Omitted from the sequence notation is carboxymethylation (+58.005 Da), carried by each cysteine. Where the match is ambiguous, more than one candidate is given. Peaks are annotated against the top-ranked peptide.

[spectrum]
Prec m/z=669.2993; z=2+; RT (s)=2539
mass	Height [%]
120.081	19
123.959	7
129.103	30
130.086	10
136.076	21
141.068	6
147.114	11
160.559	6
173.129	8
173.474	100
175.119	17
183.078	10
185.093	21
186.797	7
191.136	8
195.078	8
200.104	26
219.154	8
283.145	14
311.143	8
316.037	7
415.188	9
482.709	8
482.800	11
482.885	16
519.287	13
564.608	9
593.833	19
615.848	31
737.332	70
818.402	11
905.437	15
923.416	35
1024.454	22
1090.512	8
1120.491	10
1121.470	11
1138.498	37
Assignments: y1+ (175.119), b2-NH3+ (183.078), b2+ (200.104), b4+ (415.188), y5+ (519.287), y7+ (737.332), y8+ (923.416), y9+ (1024.454), y10-H2O+ (1120.491), y10-NH3+ (1121.470), y10+ (1138.498)
Proposed peptide: AQNTWGCGSSLR, very strong, 99%
Monoisotopic mass: 1336.5830 Da
Share of listed intensity explained: 38%
Backbone bonds with an ion: 6 of 11
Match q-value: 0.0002
Protein match: Prelamin-A/C (Lmna, P48678)
Position in protein: 516-527
Protein's organism: Mus musculus
Stretches of unproven order: A1-Q2, G6-C7, G8-L11

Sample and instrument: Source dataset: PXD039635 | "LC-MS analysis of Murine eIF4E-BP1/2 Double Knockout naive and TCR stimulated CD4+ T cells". Sample origin: Mus musculus. Sample conditions: material: CD4+ T cells. The peptides result from digestion with trypsin. MS used: Orbitrap Fusion.